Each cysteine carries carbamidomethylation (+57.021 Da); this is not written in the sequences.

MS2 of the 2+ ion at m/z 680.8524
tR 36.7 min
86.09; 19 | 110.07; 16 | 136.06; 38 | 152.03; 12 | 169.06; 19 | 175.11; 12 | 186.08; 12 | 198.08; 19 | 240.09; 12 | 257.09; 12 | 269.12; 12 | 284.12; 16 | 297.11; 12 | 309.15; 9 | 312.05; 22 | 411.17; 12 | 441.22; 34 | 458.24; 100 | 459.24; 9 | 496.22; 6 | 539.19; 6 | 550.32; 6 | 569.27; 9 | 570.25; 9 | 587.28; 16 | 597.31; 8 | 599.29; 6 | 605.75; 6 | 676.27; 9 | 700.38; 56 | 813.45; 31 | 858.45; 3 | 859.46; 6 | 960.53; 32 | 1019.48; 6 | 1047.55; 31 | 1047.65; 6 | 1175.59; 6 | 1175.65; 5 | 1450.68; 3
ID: GQQSFIIEPGER
Match probability: 99%
Molecular formula: C59H93N17O20 | Intensity explained: 59% | Backbone bonds with an ion: 8 of 11 | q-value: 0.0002 | Neutral mass: 1359.690 Da | Stretches of unproven order: G1-Q2, P9-E11
Fragment assignments:
- immonium L/I, 86.09
- b2-NH3, 169.06
- y1, 175.11
- b3-NH3, 297.11
- y4-NH3, 441.22
- y4, 458.24
- y4 isotope, 459.24
- y5-H2O, 569.27
- y5-NH3, 570.25
- y5, 587.28
- y6, 700.38
- y7, 813.45
- y8, 960.53
- y9, 1047.55
- y10, 1175.59

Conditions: Phosphoproteomic-style LC-MS/MS runs of what is probably Klebsiella pneumoniae, with peptides enriched by hydroxy acid-modified metal oxide chromatography (HAMMOC). Runs include enriched samples, a precipitate fraction and a magA-labelled sample set, each in duplicate. Protein digestion was performed with trypsin.